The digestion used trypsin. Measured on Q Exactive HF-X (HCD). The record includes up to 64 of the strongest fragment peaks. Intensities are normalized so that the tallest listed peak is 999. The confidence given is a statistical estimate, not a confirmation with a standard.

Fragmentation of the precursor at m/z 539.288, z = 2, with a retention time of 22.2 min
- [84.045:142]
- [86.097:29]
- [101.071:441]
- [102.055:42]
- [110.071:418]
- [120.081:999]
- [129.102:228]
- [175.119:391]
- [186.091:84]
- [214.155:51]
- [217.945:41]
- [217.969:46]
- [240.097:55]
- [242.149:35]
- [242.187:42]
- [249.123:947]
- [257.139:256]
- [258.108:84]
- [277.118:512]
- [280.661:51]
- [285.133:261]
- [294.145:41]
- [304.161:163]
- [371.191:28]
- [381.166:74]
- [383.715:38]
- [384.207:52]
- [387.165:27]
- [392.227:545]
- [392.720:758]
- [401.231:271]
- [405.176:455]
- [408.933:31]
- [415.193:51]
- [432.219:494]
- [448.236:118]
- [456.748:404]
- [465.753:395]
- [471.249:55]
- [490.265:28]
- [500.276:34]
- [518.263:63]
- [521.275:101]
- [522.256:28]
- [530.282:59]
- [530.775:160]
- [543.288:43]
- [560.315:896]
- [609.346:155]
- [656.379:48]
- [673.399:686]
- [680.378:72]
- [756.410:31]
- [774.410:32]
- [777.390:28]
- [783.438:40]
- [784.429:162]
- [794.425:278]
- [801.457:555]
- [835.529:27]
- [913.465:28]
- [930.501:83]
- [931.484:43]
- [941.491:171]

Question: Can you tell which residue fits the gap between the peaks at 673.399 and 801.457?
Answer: gap=128.058; residue=glutamine (Q); residue mass=128.059

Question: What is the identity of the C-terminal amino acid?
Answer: Arginine (R).

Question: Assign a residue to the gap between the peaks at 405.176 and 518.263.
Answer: Observed difference: 113.087. Matching residue: leucine or isoleucine (L/I). Residue mass: 113.084.

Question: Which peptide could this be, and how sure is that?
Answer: FEQLKQER
Conf.: 99%

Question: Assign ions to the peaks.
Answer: 175.119 y1, 304.161 y2, 432.219 y3, 560.315 y4, 280.661 y4^2+, 673.399 y5, 801.457 y6, 401.231 y6^2+, 930.501 y7, 465.753 y7^2+, 277.118 b2, 405.176 b3, 518.263 b4, 774.410 b6, 415.193 y3-NH3, 543.288 y4-NH3, 784.429 y6-NH3, 392.227 y6-H2O^2+, 392.720 y6-NH3^2+, 913.465 y7-NH3, 456.748 y7-H2O^2+, 387.165 b3-H2O, 756.410 b6-H2O, 249.123 a2, 490.265 a4, 530.282 precursor-H2O^2+, 530.775 precursor-NH3^2+, 214.155 QL-CO internal, 240.097 EQ-H2O internal, 242.149 QL internal, 242.187 LK internal, 258.108 EQ internal, 371.191 EQL internal, 84.045 imm. E-H2O, 86.097 imm. L/I, 101.071 imm. Q, 102.055 imm. E, 120.081 imm. F

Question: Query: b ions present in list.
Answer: b2, b3, b4 and b6.